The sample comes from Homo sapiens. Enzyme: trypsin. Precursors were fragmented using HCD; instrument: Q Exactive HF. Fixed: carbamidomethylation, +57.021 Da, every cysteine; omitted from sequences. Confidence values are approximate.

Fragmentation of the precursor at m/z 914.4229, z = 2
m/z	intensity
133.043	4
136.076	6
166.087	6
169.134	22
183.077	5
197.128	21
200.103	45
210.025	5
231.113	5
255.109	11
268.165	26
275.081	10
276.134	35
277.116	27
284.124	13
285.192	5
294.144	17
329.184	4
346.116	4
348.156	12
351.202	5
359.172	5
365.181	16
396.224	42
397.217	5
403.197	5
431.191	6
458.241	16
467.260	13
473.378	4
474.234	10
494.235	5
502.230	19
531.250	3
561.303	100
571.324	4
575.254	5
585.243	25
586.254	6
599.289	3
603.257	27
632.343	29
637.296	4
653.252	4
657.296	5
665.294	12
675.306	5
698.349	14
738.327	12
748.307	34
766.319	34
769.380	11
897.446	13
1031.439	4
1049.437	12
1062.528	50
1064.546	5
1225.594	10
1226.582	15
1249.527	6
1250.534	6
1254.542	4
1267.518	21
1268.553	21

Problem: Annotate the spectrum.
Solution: y1+ (166.09), y2+ (294.14), y3+ (365.18), y5+ (561.30), y6+ (632.34), y10+ (1062.53), y11+ (1225.59), b3+ (275.08), b4+ (346.12), b7+ (603.26), b8+ (766.32), b11+ (1049.44), y2-H2O+ (276.13), y2-NH3+ (277.12), y3-NH3+ (348.16), b7-H2O+ (585.24), b8-H2O+ (748.31), b13-H2O+ (1249.53), a8+ (738.33), int. PV-CO (169.13), int. PV (197.13), int. AQ (200.10), int. APV (268.17), int. PDA (284.12), int. ASGL (329.18), int. PVAQ (396.22), int. PDAF (431.19), int. PDAFA (502.23), C(cam) immonium (133.04), Y immonium (136.08), b13-H2O+ iso1 (1250.53)

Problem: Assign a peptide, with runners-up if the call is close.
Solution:
#1 GGCASGLYPDAFAPVAQF (confident)

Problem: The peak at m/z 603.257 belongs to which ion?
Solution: The peak at m/z 603.257 is b7+: the first 7 residues (GGCASGL), charge 1+.